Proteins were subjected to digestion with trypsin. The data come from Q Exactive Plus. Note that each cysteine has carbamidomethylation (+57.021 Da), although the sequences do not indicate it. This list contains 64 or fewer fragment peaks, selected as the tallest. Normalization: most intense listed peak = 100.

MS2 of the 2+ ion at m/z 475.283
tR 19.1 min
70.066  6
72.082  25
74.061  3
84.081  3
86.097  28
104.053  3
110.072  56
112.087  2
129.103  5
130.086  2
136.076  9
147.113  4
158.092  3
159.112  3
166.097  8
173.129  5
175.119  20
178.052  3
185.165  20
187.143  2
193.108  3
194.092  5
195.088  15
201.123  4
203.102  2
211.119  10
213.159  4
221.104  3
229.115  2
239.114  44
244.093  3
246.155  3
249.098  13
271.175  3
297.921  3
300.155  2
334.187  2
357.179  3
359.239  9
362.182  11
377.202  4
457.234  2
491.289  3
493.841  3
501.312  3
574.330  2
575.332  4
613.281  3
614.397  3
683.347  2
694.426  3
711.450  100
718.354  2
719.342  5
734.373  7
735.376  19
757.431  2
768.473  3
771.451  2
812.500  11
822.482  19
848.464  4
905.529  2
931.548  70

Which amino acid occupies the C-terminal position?
That is arginine (R).

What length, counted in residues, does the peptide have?
Number of residues: 8.

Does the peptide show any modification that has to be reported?
None to report.

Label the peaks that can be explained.
175.119 [y1 +R], 501.312 [y4 +NLV], 614.397 [y5 +I], 711.450 [y6 +P], 812.500 [y7 +T], 239.114 [b2 +HT], 158.092 [y1-NH3], 694.426 [y6-NH3], 221.104 [b2-H2O], 757.431 [b7-H2O], 211.119 [a2], 185.165 [int LV-CO], 213.159 [int LV], 70.066 [Imm-P], 72.082 [Imm-V], 74.061 [Imm-T], 86.097 [Imm-L/I], 110.072 [Imm-H], 112.087 [Imm-R-NH3]

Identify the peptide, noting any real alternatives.
HTPINLVR (almost certain)